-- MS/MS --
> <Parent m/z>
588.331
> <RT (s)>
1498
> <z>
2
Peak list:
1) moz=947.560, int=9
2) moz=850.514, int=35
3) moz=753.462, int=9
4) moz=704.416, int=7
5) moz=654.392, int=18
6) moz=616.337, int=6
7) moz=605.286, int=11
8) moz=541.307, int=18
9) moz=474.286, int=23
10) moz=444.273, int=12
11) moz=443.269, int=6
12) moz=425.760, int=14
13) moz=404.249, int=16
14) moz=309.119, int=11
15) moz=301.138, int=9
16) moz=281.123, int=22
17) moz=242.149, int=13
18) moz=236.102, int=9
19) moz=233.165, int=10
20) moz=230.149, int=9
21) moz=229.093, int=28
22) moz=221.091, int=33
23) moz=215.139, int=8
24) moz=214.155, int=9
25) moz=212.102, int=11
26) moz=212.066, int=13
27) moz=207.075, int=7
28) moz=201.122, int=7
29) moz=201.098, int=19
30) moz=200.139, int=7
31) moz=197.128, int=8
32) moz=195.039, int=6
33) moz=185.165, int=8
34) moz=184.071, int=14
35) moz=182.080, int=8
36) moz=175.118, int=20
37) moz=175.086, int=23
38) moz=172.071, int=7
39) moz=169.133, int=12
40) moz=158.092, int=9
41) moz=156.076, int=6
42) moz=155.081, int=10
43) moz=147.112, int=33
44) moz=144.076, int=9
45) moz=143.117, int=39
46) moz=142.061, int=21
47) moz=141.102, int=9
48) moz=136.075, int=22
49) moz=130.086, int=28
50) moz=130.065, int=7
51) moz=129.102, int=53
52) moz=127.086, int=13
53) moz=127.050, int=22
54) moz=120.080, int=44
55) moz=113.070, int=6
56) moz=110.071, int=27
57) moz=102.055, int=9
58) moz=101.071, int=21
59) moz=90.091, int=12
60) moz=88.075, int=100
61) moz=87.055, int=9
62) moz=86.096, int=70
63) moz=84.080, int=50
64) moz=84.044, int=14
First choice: [Carbamidomethyl]-NGPPVIHSGIK
Probability: 80%
Runners-up: none
Peak labels:
- 86.096: imm(L/I)
- 129.102: y1-H2O
- 84.080: imm(K-NH3)
- 850.514: y8
- 147.112: y1
- 130.086: y1-NH3
- 229.093: b2
- 110.071: imm(H)
- 474.286: y9++
- 201.098: a2
- 654.392: y6
- 541.307: y5
- 404.249: y4
- 425.760: y8++
- 212.066: b2-NH3
- 309.119: b3-NH3
- 144.076: a1
- 947.560: y9
- 753.462: y7
- 87.055: imm(N)
- 172.071: b1

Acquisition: The proteins had been digested by trypsin. Fragmentation = HCD.